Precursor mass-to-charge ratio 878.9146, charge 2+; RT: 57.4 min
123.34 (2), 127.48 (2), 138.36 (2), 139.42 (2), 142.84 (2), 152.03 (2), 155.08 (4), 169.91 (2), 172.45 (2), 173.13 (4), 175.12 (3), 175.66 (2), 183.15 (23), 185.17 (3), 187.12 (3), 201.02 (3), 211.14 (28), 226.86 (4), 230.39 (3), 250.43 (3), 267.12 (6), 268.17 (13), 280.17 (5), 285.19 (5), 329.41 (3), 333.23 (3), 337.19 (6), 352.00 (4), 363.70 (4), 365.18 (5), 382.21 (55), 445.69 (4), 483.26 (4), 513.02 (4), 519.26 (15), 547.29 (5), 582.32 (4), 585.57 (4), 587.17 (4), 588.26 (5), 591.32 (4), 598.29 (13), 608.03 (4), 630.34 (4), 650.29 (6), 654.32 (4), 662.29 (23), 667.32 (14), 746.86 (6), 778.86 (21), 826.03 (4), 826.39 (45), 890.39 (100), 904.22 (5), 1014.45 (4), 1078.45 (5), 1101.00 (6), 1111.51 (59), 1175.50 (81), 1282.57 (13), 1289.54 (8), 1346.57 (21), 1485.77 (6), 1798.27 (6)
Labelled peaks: y1 175.12, y6 662.29, y8 890.39, y8^2 445.69, y10 1078.45, y11 1175.50, y11^2 588.26, y12 1289.54, y13 1346.57, y15^2 778.86, b6 582.32, y6-64 598.29, y8-64 826.39, y10-64 1014.45, y11-64 1111.51, y13-64 1282.57, y15-64^2 746.86, b3-18 280.17, a2 173.13, int PLG 268.17, int PLGN 382.21
Best candidate: VTPLGNPGMPMPGGM[+15.9949]ER (confidence 98%)
Formula: C73H121N21O23S3
Intensity explained: 68%
Taxon: Candidatus Thiodictyon
Order not shown by the fragments: V1-T2, P3-L4, G8-M9, P10-M11, P12-E16

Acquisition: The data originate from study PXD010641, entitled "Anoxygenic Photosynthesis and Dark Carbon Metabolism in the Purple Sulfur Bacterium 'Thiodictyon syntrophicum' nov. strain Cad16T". Organism: Candidatus Thiodictyon syntrophicum str. Cad16. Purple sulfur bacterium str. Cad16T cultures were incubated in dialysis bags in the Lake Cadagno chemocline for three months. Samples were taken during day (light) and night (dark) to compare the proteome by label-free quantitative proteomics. The digesting enzyme was trypsin. Mass spectrometer: Q Exactive. Fragmentation method: HCD.